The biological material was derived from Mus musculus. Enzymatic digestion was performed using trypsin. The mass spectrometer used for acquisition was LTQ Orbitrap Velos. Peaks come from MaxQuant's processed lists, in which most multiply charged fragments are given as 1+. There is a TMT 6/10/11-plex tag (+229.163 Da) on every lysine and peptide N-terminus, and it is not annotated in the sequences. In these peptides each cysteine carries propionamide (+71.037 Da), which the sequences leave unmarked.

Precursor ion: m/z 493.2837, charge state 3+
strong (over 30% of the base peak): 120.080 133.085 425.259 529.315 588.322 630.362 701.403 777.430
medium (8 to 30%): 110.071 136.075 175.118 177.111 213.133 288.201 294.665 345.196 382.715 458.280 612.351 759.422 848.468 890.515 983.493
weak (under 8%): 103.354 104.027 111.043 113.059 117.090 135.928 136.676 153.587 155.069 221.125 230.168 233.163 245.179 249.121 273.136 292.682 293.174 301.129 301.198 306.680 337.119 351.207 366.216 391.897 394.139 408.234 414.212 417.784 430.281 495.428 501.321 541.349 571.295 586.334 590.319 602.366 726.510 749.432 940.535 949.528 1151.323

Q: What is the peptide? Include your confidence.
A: DLATFLYHLR
Match confidence: 0.99
Runners-up: none

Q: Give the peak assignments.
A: 110.07 -> imm H; 120.08 -> imm F; 136.08 -> imm Y; 175.12 -> y1; 213.13 -> y3 2+; 221.13 -> int(TF-CO); 230.17 -> tag ion; 249.12 -> int(TF); 288.20 -> y2; 294.67 -> y4 2+; 301.13 -> int(YH); 345.20 -> b1; 351.21 -> y5 2+; 408.23 -> y3-NH3; 414.21 -> int(LYH); 425.26 -> y3; 430.28 -> a2; 458.28 -> b2; 501.32 -> a3; 529.32 -> b3; 571.30 -> y4-NH3; 588.32 -> y4; 602.37 -> a4; 612.35 -> b4-H2O; 630.36 -> b4; 701.40 -> y5; 749.43 -> a5; 759.42 -> b5-H2O; 777.43 -> b5; 848.47 -> y6; 890.52 -> b6; 949.53 -> y7

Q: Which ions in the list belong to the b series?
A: b1, b2, b3, b4, b5 and b6.

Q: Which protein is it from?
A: Solute carrier family 12 member 6 (Slc12a6, Q924N4), residues 959 to 968; number of other genes with the same peptide: 1.

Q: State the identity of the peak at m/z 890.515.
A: Peak at m/z 890.515, assigned b6: the first 6 residues (DLATFL), charge 1+.

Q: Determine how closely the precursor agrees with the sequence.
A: Theoretical m/z 493.2837; mass error +0.1 ppm.